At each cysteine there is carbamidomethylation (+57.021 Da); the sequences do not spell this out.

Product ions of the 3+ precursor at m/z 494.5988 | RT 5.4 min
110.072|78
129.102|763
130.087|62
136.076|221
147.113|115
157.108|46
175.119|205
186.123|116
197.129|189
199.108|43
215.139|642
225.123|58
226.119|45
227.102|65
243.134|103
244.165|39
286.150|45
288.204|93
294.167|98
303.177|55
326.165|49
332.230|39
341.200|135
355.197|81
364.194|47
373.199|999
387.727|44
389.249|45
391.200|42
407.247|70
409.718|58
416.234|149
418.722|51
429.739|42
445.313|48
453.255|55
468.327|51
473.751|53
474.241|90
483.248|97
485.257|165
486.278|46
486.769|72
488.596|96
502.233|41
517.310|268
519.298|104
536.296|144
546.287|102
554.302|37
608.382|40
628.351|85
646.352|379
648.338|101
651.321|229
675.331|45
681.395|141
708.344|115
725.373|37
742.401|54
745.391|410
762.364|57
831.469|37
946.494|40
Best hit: unidentified
Neutral mass: 1480.775 Da

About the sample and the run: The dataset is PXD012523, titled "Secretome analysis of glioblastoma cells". Origin (species): Homo sapiens. The study asks which proteins glioblastoma cells secrete under hypoxia in a PERK-dependent way. Conditioned serum-free media from LN308 cells were collected after 72 h under hypoxia or normoxia, with or without the PERK inhibitor GSK2606414, and analysed by label-free shotgun proteomics. Cleavage enzyme: trypsin. MS/MS on Q Exactive, fragmentation by HCD.